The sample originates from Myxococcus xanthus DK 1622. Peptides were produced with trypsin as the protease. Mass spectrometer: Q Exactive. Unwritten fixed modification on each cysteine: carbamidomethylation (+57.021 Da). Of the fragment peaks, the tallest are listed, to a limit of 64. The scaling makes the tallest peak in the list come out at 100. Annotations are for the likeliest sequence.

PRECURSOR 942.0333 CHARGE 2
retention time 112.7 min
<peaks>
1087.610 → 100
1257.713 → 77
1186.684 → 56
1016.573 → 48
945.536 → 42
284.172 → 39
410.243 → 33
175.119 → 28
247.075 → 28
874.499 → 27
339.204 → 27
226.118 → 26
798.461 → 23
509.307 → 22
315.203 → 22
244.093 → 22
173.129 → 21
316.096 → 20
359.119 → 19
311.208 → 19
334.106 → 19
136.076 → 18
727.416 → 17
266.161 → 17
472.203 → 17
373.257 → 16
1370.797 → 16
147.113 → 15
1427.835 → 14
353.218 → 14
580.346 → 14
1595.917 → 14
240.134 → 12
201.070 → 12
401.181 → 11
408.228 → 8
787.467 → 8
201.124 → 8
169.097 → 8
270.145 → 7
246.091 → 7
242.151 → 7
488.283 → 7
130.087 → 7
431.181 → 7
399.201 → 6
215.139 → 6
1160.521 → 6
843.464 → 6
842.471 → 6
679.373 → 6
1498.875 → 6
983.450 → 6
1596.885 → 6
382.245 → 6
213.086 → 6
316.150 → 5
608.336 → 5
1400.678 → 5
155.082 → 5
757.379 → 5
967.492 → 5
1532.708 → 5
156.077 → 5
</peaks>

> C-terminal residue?
Arginine, written R.

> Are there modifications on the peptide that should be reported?
No, nothing to report.

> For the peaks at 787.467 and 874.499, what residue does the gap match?
Measured gap 87.032 versus residue mass 87.032: a match to serine (S).

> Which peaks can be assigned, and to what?
175.119 (y1), 373.257 (y3), 488.283 (y4), 787.467 (y7), 874.499 (y8), 945.536 (y9), 1016.573 (y10), 1087.610 (y11), 1186.684 (y12), 1257.713 (y13), 1370.797 (y14), 1427.835 (y15), 1498.875 (y16), 1595.917 (y17), 798.461 (y17 2+), 270.145 (b3-H2O), 608.336 (b7-H2O), 679.373 (b8-H2O), 169.097 (int. PA), 173.129 (int. SL-CO), 201.124 (int. SL), 226.118 (int. PAG), 242.151 (int. AGL), 339.204 (int. LPAG), 410.243 (int. PAGLA), 509.307 (int. PAGLAV)

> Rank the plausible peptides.
SSLPAGLAVAAASTVVDVVR
Estimated confidence: 0.99

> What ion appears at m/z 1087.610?
m/z 1087.610 is labelled y11, which refers to the last 11 residues (AAASTVVDVVR), charge 1+.

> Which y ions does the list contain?
y1, y3, y4, y7, y8, y9, y10, y11, y12, y13, y14, y15, y16 and y17.

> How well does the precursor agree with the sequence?
The theoretical m/z is 942.0335, which gives an error of -0.2 ppm.